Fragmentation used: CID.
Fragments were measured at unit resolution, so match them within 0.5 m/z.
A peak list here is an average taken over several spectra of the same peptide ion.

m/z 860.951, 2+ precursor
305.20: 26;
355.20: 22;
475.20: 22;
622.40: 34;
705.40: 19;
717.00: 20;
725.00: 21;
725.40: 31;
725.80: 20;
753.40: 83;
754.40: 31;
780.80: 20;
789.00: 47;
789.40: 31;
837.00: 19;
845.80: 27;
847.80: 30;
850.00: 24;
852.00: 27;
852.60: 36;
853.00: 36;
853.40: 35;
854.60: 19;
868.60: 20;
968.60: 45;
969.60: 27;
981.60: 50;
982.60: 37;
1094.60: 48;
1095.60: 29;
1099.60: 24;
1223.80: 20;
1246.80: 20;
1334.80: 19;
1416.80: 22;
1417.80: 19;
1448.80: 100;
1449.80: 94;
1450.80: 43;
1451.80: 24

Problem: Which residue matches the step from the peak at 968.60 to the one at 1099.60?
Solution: Spacing 131.00 -> methionine (M), residue mass 131.04.

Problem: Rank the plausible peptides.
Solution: {"SGKPQELLDMFGISAK": "99%"}

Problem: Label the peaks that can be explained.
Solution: 305.20 = y3+, 475.20 = y5+, 622.40 = y6+, 725.00 = y13++, 753.40 = y7+, 754.40 = y7+ 13C, 789.00 = y14++, 852.00 = precursor-H2O++, 868.60 = y8+, 968.60 = b9+, 969.60 = b9+ 13C, 981.60 = y9+, 982.60 = y9+ 13C, 1094.60 = y10+, 1095.60 = y10+ 13C, 1099.60 = b10+, 1223.80 = y11+, 1416.80 = b13+, 1417.80 = b13+ 13C, 1448.80 = y13+, 1449.80 = y13+ 13C

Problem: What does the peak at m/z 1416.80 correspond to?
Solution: m/z 1416.80 is labelled b13+, which refers to the first 13 residues (SGKPQELLDMFGI), charge 1+.